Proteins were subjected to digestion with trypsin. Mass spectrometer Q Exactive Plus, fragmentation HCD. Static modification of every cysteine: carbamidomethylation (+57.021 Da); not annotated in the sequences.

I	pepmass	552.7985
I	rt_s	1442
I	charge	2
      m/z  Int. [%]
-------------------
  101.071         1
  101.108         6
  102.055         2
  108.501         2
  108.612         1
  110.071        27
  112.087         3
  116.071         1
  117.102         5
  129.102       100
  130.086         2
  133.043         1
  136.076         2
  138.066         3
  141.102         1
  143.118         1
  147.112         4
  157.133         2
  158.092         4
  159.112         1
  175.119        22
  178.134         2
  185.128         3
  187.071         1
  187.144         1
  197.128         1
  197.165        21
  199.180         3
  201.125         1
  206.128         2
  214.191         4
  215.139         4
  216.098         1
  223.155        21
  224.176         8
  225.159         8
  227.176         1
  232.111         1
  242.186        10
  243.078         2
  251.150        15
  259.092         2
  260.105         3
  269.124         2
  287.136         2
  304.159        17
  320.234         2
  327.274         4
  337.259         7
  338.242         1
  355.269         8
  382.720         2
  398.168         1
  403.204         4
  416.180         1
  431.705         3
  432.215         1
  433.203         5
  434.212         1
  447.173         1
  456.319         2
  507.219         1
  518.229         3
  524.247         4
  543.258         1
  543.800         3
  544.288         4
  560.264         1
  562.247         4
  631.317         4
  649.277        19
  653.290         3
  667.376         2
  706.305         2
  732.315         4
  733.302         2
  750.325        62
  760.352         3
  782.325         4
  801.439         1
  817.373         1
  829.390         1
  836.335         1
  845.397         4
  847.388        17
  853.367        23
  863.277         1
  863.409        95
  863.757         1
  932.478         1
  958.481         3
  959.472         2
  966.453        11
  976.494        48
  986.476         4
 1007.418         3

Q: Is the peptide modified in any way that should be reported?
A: No modifications to list.

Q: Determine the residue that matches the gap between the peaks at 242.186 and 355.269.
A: Measured gap 113.083 versus residue mass 113.084: a match to leucine or isoleucine (L/I).

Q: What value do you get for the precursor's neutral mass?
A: By the relation M = (m/z − 1.00728) × 2, M is 1103.582 Da.

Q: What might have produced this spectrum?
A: KLITSEEER
Confidence in the match: secure
Close rivals: none found

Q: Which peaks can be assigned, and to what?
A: 175.12 (y1) | 304.16 (y2) | 433.20 (y3) | 562.25 (y4) | 649.28 (y5) | 750.33 (y6) | 863.41 (y7) | 976.49 (y8) | 242.19 (b2) | 355.27 (b3) | 456.32 (b4) | 801.44 (b7) | 158.09 (y1-NH3) | 287.14 (y2-NH3) | 416.18 (y3-NH3) | 732.32 (y6-H2O) | 733.30 (y6-NH3) | 845.40 (y7-H2O) | 958.48 (y8-H2O) | 959.47 (y8-NH3) | 224.18 (b2-H2O) | 225.16 (b2-NH3) | 337.26 (b3-H2O) | 338.24 (b3-NH3) | 101.11 (a1) | 214.19 (a2) | 327.27 (a3) | 544.29 (parent-NH3(2+)) | 187.14 (int. IT-CO) | 197.13 (int. IT-H2O) | 199.18 (int. LI-CO) | 215.14 (int. IT) | 227.18 (int. LI) | 259.09 (int. EE) | 447.17 (int. TSEE) | 102.06 (immonium E) | 112.09 (immonium R-NH3)
Likely also present: VCSELDNNR, 2+, precursor 553.75. Ions: 260.11 (b2) | 403.20 (y3) | 518.23 (y4) | 631.32 (y5) | 760.35 (y6) | 847.39 (y7) | 1007.42 (y8)